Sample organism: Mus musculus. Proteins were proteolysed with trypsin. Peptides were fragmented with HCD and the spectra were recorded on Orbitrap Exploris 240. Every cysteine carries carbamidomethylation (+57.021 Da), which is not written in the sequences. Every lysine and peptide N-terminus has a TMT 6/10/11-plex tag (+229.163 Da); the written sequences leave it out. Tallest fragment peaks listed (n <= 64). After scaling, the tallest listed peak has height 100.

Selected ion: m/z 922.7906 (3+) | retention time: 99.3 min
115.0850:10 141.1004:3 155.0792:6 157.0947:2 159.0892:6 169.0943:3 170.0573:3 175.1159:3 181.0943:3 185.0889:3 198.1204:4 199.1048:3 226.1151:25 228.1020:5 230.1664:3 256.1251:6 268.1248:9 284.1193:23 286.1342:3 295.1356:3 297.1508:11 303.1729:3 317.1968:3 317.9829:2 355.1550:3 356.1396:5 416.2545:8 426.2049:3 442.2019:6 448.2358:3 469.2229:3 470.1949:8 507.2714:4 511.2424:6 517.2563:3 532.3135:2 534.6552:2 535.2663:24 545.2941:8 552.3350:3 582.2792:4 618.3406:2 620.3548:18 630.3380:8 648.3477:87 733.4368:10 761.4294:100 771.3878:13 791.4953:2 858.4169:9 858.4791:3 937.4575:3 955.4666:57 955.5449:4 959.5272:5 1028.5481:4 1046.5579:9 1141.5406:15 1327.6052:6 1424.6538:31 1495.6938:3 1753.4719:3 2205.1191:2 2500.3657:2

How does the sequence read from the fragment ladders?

Precursor m/z 922.7906 at 3+ works out to 2765.350 Da neutral mass.

y series read C-terminus first; origin at water plus a proton (19.018):
y1 175.1159: +156.0981 = R
y(n) 303.1729: +128.0570 = possibly Q, or A + G (order not shown)
y(n) 416.2545: +113.0816 = L/I
y(n) 545.2941: +129.0396 = E
y(n) 771.3878: +226.0937 = possibly E + P (order not shown)
y(n) 858.4169: +87.0291 = S
y(n) 955.4666: +97.0497 = P
y(n) 1141.5406: +186.0740 = W
y(n) 1327.6052: +186.0646 = possibly W, or A + D, or E + G (order not shown)
y(n) 1424.6538: +97.0486 = P
y(n) 1495.6938: +71.0400 = A
MH+ minus the last y ion: 1270.66 = a stretch of undetermined residues

b series (read from the N-terminus; start 1.007, a proton):
b1 317.1968: +316.1895 = S with the terminal +229.16
b2 448.2358: +131.0390 = M
b3 535.2663: +87.0305 = S
b4 648.3477: +113.0814 = L/I
b5 761.4294: +113.0817 = L/I
b6 858.4791: +97.0497 = P
b7 959.5272: +101.0481 = T
b8 1046.5579: +87.0307 = S

Joining the ladders at b 1046.5579 and y 1495.6938: 225.11 = possibly P + Q (order not shown)

Partial sequence: SMSLLPTS[225.11 Da]AP[186.0646 Da]WPS[226.0937 Da]EL[128.0570 Da]R. L = Leu or Ile.

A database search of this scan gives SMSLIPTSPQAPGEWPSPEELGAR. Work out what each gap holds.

Gap 225.11 -> PQ (225.111)
Gap 186.0646 -> GE (186.064)
Gap 226.0937 -> PE (226.095)
Gap 128.0570 -> GA (128.059)
Its calculated mass is 2765.390 Da, and the precursor gives 2765.350.

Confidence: 99%
Identified fragments: 175.1159 is y1 | 303.1729 is y3 | 416.2545 is y4 | 545.2941 is y5 | 771.3878 is y7 | 858.4169 is y8 | 955.4666 is y9 | 1141.5406 is y10 | 1327.6052 is y12 | 1424.6538 is y13 | 1495.6938 is y14 | 317.1968 is b1 | 448.2358 is b2 | 535.2663 is b3 | 648.3477 is b4 | 761.4294 is b5 | 858.4791 is b6 | 959.5272 is b7 | 1046.5579 is b8 | 937.4575 is y9-H2O | 517.2563 is b3-H2O | 630.3380 is b4-H2O | 1028.5481 is b8-H2O | 507.2714 is a3 | 620.3548 is a4 | 733.4368 is a5 | 141.1004 is internal AP-CO | 155.0792 is internal PG | 157.0947 is internal SP-CO | 169.0943 is internal AP | 181.0943 is internal PT-H2O | 185.0889 is internal SP | 198.1204 is internal PQ-CO | 199.1048 is internal PT | 226.1151 is internal PQ | 268.1248 is internal PTS-H2O | 284.1193 is internal PGE | 286.1342 is internal PTS | 297.1508 is internal PQA | 355.1550 is internal APGE | 356.1396 is internal PEE | 469.2229 is internal PEEL | 470.1949 is internal PGEW | 511.2424 is internal PTSPQ | 582.2792 is internal PTSPQA | 159.0892 is imm(W) | 230.1664 is cleaved tag